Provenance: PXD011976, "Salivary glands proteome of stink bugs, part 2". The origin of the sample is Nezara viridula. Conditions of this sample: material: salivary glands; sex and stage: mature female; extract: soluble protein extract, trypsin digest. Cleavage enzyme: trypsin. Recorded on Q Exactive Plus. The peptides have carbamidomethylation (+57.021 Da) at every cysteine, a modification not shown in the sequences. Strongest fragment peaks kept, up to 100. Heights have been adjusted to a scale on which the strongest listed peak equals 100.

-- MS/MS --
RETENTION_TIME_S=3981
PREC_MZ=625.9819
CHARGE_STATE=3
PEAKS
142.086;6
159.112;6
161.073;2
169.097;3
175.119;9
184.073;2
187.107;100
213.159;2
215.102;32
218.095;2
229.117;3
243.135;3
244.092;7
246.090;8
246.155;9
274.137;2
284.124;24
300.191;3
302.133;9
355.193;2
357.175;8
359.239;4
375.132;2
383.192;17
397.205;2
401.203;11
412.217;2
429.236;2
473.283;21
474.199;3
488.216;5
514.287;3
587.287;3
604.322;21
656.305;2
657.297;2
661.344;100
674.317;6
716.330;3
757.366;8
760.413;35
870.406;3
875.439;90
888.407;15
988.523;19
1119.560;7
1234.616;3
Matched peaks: y1 +R at 175.119, y2 +A at 246.155, y3 +I at 359.239, y4 +N at 473.283, y5 +M at 604.322, y6 +G at 661.344, y7 +V at 760.413, y8 +D at 875.439, y9 +I at 988.523, y10 +M at 1119.560, b2 +DV at 215.102, b3 +S at 302.133, b4 +V at 401.203, b5 +L at 514.287, b7 +EN at 757.366, b8 +M at 888.407, b3-H2O at 284.124, b4-H2O at 383.192, b8-H2O at 870.406, a2 at 187.107, a3 at 274.137, internal-VL at 213.159, internal-NM-CO at 218.095, internal-ID at 229.117, internal-LE at 243.135, internal-EN at 244.092, internal-NM at 246.090, internal-SVL at 300.191, internal-LEN at 357.175, internal-ENM at 375.132, internal-SVLE at 429.236, internal-NMID at 474.199, internal-LENM at 488.216
Peptide call: DVSVLENMIDVGMNIAR
Confidence: very strong, 99%
Modifications: none | Chemical formula: C78H134N22O27S2 | Monoisotopic mass: 1874.9230 Da | Precursor error: +0.5 ppm | Matched intensity: 93% | Bonds covered: 14 of 16 | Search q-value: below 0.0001 | From protein: Pyruvate kinase (NEZAVI_LOCUS10826, A0A9P0MR38) | Position in protein: 64-80 | Organism: Nezara viridula | Stretches of unproven order: D1-V2, E6-N7